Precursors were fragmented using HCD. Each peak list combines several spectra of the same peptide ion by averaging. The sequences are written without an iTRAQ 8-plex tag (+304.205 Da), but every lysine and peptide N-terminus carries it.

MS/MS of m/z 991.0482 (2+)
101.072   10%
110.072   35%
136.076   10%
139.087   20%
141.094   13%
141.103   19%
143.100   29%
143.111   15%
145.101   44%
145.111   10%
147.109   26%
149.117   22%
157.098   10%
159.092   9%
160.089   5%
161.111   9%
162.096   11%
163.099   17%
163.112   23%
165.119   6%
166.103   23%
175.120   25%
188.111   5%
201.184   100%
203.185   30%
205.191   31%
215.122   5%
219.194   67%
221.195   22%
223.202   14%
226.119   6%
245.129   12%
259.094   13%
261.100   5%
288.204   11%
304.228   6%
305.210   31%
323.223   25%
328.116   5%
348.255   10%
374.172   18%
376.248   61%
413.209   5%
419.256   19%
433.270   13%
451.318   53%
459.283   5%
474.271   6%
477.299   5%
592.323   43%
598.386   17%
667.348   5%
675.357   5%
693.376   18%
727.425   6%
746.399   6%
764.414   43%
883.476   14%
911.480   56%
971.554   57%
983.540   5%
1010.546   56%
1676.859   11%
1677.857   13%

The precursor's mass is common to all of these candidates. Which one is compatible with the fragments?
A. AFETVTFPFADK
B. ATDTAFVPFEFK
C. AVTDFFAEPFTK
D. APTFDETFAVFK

Answer: B (ATDTAFVPFEFK). Match counts for b and y ions: 2 for A, 11 for B, 2 for C and 3 for D.

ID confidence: very strong
Marked peaks: 376.248 b1; 971.554 y5; 1010.546 b7; 911.480 b6; 451.318 y1; 592.323 b3; 764.414 b5; 305.210 whole tag; 374.172 PFE internal; 693.376 b4; 598.386 y2; 883.476 a6; 348.255 a1; 746.399 b5-H2O; 727.425 y3; 477.299 b2; 675.357 b4-H2O; 459.283 b2-H2O